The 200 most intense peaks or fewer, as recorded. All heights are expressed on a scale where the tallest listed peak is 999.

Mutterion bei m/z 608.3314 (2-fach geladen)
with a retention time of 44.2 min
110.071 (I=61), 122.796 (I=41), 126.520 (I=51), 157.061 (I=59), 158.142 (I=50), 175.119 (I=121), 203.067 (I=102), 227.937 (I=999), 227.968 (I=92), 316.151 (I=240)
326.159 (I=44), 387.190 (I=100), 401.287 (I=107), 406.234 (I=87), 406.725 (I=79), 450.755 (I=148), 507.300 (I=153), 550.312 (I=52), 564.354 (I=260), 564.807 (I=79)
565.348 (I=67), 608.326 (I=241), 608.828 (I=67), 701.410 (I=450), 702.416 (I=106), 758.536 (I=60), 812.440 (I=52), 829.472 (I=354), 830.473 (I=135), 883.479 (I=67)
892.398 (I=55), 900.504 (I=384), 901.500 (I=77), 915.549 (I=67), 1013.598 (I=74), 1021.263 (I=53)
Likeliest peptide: SDLAQHYLLR - near certain, 99%
Theoretical neutral mass: 1214.6408 Da
Explained intensity: 66%
Backbone bonds with an ion: 8 of 9
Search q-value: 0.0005
Residues the ladder does not order: none
Labelled peaks:
175.119: y1 +R
401.287: y3 +LL
564.354: y4 +Y
701.410: y5 +H
829.472: y6 +Q
900.504: y7 +A
450.755: y7++
1013.598: y8 +L
507.300: y8++
564.807: y9++ +D
203.067: b2 +SD
316.151: b3 +L
387.190: b4 +A
812.440: y6-NH3
406.725: y6-NH3++
883.479: y7-NH3
608.326: precursor++
110.071: H immonium
608.828: precursor++ isotope
702.416: y5 isotope
830.473: y6 isotope
901.500: y7 isotope

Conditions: The study's record names Mus musculus and Heterocephalus glaber. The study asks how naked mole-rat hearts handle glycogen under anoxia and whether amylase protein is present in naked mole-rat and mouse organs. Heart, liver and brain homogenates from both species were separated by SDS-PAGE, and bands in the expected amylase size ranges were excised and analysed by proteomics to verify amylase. The sample: extract: in-gel tryptic digest. The protease here was trypsin. Spectra were recorded on Orbitrap Exploris 480 using HCD fragmentation.